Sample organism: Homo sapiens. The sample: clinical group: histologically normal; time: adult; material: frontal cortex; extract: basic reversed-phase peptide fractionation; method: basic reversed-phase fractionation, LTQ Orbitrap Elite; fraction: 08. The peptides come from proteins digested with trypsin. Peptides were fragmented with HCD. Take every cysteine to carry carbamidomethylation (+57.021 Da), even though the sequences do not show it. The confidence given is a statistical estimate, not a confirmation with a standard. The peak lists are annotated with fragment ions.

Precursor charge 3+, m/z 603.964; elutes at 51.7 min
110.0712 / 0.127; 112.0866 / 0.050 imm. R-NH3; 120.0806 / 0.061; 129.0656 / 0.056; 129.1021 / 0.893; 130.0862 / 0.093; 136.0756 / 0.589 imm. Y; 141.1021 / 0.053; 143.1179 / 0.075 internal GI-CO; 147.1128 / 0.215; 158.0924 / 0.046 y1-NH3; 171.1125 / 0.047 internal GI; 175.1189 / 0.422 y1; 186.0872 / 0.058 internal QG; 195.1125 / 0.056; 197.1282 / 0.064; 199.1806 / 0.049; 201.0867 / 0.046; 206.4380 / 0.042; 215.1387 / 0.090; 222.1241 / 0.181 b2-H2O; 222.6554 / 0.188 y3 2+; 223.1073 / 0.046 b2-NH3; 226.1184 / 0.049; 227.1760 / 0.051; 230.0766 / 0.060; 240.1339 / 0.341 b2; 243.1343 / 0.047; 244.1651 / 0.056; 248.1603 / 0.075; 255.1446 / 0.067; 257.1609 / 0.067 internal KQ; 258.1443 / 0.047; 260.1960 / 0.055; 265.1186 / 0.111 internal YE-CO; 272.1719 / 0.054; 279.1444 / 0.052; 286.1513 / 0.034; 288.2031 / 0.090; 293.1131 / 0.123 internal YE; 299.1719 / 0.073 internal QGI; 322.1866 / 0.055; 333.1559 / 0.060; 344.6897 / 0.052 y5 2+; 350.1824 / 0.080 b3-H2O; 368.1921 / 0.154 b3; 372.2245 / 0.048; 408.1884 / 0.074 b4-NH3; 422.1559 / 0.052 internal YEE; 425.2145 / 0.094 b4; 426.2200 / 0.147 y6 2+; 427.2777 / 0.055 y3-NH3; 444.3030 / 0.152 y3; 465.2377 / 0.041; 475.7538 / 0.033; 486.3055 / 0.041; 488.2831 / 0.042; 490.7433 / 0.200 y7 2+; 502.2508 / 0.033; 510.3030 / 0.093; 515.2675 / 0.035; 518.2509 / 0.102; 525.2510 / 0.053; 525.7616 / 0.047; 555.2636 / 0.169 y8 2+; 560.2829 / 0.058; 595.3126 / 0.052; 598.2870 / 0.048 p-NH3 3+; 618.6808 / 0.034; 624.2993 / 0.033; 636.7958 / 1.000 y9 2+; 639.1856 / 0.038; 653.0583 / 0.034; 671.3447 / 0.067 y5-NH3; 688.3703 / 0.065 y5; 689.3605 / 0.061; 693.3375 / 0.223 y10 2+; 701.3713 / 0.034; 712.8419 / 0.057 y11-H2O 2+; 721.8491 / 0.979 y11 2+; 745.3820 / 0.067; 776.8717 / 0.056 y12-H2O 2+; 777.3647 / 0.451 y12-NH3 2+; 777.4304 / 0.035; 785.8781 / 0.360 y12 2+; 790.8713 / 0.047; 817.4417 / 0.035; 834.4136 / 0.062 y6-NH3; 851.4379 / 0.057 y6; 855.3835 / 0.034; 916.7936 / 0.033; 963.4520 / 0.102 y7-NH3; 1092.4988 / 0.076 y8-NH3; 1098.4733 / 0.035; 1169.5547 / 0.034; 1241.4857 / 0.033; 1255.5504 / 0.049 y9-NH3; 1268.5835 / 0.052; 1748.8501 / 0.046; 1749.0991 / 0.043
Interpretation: [Gln->pyro-Glu]-QKQGIYEEYEDIRR [confident]
PTMs: cyclisation to pyroglutamate on the N-terminus | Explained intensity: 64% | Organism: Homo sapiens | Precursor neutral mass: 1808.870 Da